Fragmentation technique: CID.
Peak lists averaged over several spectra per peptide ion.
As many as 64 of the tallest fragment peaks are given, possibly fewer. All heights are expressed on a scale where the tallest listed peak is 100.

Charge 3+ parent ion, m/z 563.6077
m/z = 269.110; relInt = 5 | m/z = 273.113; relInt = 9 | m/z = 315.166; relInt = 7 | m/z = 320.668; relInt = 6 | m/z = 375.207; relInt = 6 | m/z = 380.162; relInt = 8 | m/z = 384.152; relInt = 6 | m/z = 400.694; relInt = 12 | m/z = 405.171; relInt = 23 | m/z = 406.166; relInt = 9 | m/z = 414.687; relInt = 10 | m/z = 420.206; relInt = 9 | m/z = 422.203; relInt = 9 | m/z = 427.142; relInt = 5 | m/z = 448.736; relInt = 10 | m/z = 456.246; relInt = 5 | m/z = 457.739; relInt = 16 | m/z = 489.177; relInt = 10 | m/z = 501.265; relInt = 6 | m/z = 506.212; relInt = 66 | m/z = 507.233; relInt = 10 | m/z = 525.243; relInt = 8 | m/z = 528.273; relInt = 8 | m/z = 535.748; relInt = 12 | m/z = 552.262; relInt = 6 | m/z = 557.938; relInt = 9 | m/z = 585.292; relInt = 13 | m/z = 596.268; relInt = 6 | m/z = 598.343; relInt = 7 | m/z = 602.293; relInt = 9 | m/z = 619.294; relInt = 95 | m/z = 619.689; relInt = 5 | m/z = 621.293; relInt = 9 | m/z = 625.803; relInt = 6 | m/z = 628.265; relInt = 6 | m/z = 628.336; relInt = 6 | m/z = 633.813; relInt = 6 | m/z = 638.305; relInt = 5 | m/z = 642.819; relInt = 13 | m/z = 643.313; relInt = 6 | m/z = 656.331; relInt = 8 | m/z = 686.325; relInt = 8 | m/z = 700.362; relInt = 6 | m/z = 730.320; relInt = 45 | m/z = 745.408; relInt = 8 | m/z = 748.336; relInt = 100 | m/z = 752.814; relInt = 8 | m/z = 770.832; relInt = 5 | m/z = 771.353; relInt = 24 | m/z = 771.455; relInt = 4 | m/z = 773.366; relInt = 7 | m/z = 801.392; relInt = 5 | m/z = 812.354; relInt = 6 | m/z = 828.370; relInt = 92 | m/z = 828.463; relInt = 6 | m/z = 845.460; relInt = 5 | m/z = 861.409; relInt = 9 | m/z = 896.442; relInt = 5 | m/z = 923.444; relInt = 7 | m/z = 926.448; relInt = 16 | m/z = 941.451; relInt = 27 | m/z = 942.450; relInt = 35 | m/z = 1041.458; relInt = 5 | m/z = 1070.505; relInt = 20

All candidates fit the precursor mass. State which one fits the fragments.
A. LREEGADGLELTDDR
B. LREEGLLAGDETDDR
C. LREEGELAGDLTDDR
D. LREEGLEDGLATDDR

A; LREEGADGLELTDDR. For the b and y ions, the match counts are 15 for A, 6 for B, 9 for C and 7 for D.

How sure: 99%
Peak annotations: 748.34: y6; 619.29: y5; 828.37: b8; 506.21: y4; 730.32: y6-H2O; 941.45: b9; 771.35: b7; 405.17: y3; 1070.51: b10; 585.29: b5; 642.82: b12^2; 535.75: b10^2; 414.69: b8^2; 489.18: y4-NH3; 422.20: y7-H2O^2; 406.17: b8-NH3^2; 273.11: y2-NH3; 557.94: parent-NH3^3; 861.41: y7; 656.33: b6; 528.27: b4; 923.44: b9-H2O; 628.34: a6; 633.81: b12-H2O^2; 643.31: b12^2+i; 638.31: b6-H2O